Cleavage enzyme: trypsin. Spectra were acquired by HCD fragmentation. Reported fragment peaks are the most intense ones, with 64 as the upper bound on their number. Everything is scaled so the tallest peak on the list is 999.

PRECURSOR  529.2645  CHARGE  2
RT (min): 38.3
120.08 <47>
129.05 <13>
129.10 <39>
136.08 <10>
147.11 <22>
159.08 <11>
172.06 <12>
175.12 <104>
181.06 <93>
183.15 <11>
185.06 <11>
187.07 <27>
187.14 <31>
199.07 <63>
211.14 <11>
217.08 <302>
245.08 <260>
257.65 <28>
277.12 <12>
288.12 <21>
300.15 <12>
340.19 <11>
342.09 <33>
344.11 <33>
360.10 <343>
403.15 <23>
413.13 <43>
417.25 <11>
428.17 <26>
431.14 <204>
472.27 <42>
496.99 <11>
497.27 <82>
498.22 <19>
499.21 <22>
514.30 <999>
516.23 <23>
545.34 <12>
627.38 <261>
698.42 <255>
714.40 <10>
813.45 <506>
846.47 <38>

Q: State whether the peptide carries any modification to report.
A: Reportable modification: yes; deamidation on Q8.

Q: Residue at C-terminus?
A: Arginine (R).

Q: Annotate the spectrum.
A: 175.12 [y1] | 417.25 [y3] | 514.30 [y4] | 257.65 [y4++] | 627.38 [y5] | 698.42 [y6] | 813.45 [y7] | 245.08 [b2] | 360.10 [b3] | 431.14 [b4] | 497.27 [y4-NH3] | 342.09 [b3-H2O] | 413.13 [b4-H2O] | 217.08 [a2] | 403.15 [a4] | 159.08 [int. DA-CO] | 183.15 [int. LP-CO] | 187.07 [int. DA] | 211.14 [int. LP] | 300.15 [int. DAL] | 340.19 [int. PLQ[Deamidated]]

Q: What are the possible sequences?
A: DEDALPLQ[Deamidated]R - 99%

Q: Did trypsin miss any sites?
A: No missed sites.

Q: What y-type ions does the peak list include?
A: y1, y3, y4, y5, y6 and y7.